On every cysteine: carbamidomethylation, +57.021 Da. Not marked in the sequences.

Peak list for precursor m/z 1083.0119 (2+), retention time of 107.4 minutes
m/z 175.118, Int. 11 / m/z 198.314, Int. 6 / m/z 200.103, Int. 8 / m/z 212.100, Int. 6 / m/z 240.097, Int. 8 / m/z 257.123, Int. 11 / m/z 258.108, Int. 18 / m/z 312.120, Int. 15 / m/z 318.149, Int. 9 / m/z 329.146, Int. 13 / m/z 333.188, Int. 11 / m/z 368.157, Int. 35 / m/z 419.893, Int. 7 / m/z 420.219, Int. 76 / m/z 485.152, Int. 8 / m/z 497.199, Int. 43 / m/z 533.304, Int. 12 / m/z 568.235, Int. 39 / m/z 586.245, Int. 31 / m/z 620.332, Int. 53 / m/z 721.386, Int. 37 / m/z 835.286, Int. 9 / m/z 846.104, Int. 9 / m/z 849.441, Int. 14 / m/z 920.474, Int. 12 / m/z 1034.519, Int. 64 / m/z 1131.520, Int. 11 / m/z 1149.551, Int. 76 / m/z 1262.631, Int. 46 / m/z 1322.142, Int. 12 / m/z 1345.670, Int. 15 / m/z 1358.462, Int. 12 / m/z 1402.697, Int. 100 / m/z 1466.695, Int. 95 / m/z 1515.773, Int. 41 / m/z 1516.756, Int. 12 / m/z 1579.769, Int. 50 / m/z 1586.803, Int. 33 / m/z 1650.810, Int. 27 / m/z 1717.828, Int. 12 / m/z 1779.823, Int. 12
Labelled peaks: y14-CH4SO 1402.697 | y14 1466.695 | y4 420.219 | y11 1149.551 | y10 1034.519 | y6 620.332 | y15 1579.769 | y12 1262.631 | b5-H2O 497.199 | y15-CH4SO 1515.773 | b6-H2O 568.235 | y7 721.386 | b4-H2O 368.157 | y16-CH4SO 1586.803 | b6 586.245 | y16 1650.810 | b3 258.108 | y13-CH4SO 1345.670 | y8 849.441 | internal-AQE 329.146 | y5 533.304 | y9 920.474 | internal-GAQ 257.123 | y1 175.118 | y3 333.188 | internal-LGM(ox) 318.149 | b3-H2O 240.097 | internal-AQ 200.103
Peptide: EGAQEALGM(ox)LDNAQTSISGTR
Posterior probability: 99%
PTMs: oxidation on M9 | Formula: C86H145N27O36S | Precursor error: +1.2 ppm | Protein match: Flagellin (fliC5, Q6H8R3) | Precursor neutral mass: 2164.009 Da | Residues the ladder does not order: E1-A3, Q4-E5, G8-M9, G19-T20

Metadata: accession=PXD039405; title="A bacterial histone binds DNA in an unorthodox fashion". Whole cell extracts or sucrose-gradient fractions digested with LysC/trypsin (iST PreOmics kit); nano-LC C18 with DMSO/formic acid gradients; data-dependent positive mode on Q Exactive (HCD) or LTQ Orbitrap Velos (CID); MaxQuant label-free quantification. Recorded for this sample: organism: Bdellovibrio bacteriovorus; material: cells; extract: whole cell extract; method: Q Exactive, HCD, 120 min gradient. Digestion of the proteins employed trypsin. Fragmentation technique: HCD.